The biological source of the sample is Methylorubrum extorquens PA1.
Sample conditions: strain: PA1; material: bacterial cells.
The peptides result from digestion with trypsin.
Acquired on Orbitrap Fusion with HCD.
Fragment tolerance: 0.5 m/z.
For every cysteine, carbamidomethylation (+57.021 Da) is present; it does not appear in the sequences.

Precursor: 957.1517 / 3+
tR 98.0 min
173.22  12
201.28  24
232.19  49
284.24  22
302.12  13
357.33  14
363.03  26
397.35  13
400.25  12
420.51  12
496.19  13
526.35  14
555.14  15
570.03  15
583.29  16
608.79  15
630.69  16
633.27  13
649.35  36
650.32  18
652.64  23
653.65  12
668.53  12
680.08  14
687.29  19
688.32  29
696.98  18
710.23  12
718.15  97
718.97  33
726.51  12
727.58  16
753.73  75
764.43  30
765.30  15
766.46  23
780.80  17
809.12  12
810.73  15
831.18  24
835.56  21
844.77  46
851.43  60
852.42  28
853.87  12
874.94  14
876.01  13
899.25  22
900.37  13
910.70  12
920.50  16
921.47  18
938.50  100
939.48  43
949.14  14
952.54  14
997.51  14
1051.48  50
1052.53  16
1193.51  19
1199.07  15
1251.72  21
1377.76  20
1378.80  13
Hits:
#1 AETIAAENVLHDLGAISILSSDSQAMGR - 99%
Mods: none
Bonds covered: 12 of 27
From protein: Urease subunit alpha (ureC, A0A2N9AVL5)
Stretches of unproven order: A1-E2, I4-L13, S17-I18, S23-M26, G27-R28
Fragment ions: y(9) at 938.50; b(14)++ at 718.15; b(15)++ at 753.73; y(8) at 851.43; y(10) at 1051.48; y(2) at 232.19; b(17)-H2O++ at 844.77; y(9) isotope at 939.48; y(6) at 649.35; y(7) at 764.43; y(8) isotope at 852.42; b(2) at 201.28; b(3)-H2O at 284.24; y(12) at 1251.72; b(13) at 1377.76; y(9)-NH3 at 921.47; y(6) isotope at 650.32; y(10) isotope at 1052.53; y(18)-H2O++ or y(9)-H2O at 920.50; y(7) isotope at 765.30; y(10)++ at 526.35; b(3) at 302.12; b(4)-H2O at 397.35; b(13) isotope at 1378.80